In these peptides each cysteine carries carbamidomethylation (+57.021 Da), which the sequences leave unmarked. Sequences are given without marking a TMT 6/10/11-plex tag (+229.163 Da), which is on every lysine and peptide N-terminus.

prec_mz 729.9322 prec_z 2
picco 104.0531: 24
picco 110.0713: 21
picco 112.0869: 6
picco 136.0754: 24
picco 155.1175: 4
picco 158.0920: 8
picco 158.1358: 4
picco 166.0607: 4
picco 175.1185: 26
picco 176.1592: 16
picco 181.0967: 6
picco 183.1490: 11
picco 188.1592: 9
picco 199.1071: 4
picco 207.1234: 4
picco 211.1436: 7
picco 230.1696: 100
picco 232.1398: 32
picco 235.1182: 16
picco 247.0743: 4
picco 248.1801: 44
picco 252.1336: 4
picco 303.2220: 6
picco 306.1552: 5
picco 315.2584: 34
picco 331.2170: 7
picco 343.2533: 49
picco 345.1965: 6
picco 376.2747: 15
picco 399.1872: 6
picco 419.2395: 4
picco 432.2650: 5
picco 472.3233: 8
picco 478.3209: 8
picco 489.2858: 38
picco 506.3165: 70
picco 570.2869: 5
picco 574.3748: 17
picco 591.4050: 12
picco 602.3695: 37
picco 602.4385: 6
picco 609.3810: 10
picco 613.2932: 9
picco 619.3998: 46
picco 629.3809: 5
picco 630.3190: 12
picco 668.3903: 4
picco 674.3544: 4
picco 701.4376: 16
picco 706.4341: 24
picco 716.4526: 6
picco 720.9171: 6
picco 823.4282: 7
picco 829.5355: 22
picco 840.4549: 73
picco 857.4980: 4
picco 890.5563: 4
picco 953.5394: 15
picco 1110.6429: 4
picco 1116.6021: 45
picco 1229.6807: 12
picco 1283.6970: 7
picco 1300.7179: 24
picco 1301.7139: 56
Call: IYIPLPTAEGR
Match confidence: 0.99
PTMs: only the fixed ones
Mass error: +3.7 ppm
Intensity explained: 57%
Bonds covered: 7 of 10
Species: Nematostella vectensis
Residues whose order the peaks leave open: P6-E9
What each peak is: y1 175.1185, y2 232.1398, y6 630.3190, y8 840.4549, y9 953.5394, y10 1116.6021, b1 343.2533, b2 506.3165, b3 619.3998, b4 716.4526, b5 829.5355, y1-NH3 158.0920, y6-NH3 613.2932, y8-NH3 823.4282, a1 315.2584, a2 478.3209, a3 591.4050, parent-H2O²⁺ 720.9171, internal PT-H2O 181.0967, internal IP-CO 183.1490, internal PT 199.1071, internal IP 211.1436, internal PTAE 399.1872, Imm-R-NH3 112.0869, Imm-Y 136.0754, intact tag 230.1696

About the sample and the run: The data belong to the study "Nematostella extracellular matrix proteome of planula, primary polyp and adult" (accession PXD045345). This one is from Nematostella vectensis. Experimental condition: material: decellularized mesoglea (extracellular matrix). Protease for the digest: trypsin. The data come from Q Exactive.